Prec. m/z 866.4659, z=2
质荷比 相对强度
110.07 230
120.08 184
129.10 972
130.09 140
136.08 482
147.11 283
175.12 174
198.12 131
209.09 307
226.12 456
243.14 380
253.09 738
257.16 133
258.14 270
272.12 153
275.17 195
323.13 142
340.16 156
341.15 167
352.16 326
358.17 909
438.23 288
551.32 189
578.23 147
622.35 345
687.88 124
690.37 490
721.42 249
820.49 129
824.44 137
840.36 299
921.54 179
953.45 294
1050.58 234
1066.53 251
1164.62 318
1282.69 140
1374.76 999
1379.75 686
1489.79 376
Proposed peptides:
1) NKDPLNETVVALYQK [secure]
Modifications: none | Molecular formula: C77H126N20O25 | Calculated mass: 1730.9203 Da | Matched intensity: 62% | Bond coverage: 12 of 14 | From protein: Myosin-6 (MYH6, P13533) | Organism: Homo sapiens | Observed mass: 1730.917 Da | Stretches of unproven order: N1-K2, P4-L5
Annotation: 1374.76 y12; 129.10 y1-H2O; 358.17 b3; 136.08 imm Y; 226.12 b2-NH3; 243.14 b2; 1489.79 y13; 622.35 y5; 1164.62 y10; 438.23 y3; 147.11 y1; 258.14 y2-NH3; 721.42 y6; 1050.58 y9; 275.17 y2; 551.32 y4; 921.54 y8; 341.15 b3-NH3; 340.16 b3-H2O; 130.09 y1-NH3; 257.16 y2-H2O; 820.49 y7; 687.88 y12++

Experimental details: Organism of origin: Homo sapiens. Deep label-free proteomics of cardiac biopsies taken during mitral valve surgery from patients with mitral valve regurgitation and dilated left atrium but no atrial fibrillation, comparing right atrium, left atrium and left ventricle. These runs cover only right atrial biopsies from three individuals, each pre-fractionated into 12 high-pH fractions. Sample conditions: material: right atrium biopsy; clinical group: mitral valve regurgitation; fraction: 11. The digesting enzyme was trypsin. Fragmentation: HCD; instrument: Q Exactive.